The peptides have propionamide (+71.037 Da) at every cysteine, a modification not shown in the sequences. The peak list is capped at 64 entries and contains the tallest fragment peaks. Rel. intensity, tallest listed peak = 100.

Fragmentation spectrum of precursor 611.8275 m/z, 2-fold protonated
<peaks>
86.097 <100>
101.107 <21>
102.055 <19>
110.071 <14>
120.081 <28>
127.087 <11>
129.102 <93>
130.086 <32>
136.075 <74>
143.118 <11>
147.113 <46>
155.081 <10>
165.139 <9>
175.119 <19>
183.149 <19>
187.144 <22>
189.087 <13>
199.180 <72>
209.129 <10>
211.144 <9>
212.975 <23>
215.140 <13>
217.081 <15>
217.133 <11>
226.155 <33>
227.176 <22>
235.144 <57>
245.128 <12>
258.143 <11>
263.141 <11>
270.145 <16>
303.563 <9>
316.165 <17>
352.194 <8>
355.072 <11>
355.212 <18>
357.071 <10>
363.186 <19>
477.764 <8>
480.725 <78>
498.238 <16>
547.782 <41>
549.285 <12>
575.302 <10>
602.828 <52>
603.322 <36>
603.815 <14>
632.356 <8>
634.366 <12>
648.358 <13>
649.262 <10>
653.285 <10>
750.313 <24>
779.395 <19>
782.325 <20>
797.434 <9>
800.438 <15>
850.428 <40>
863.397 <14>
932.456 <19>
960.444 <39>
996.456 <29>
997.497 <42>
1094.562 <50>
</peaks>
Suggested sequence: KPFAMVSVSEK
Probability correct: 0.99
Also possible: none
Elemental formula: C55H91N13O16S
Mass error: -1.9 ppm
Share of listed intensity explained: 42%
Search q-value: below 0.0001
Source protein: N-fatty-acyl-amino acid synthase/hydrolase PM20D1 (PM20D1, Q2T9M7)
Peak identities:
* 101.107 = a1
* 102.055 = imm. E
* 120.081 = imm. F
* 129.102 = y1-H2O
* 130.086 = y1-NH3
* 147.113 = y1
* 209.129 = b2-NH3
* 226.155 = b2
* 258.143 = y2-H2O
* 316.165 = y6-NH3++
* 355.212 = b3-H2O
* 363.186 = y3
* 547.782 = y10++
* 549.285 = y5
* 575.302 = b5
* 602.828 = parent-H2O++
* 603.322 = parent-NH3++
* 648.358 = y6
* 779.395 = y7
* 850.428 = y8
* 997.497 = y9
* 1094.562 = y10

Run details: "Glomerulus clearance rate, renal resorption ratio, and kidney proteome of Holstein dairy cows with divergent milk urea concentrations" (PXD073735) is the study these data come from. The analysed material came from Bos taurus. The sample: strain: German Holstein; material: kidney cortex and medulla; medium: total mixed ration, 15% crude protein. The digesting enzyme was trypsin. Spectrometer: Q Exactive HF.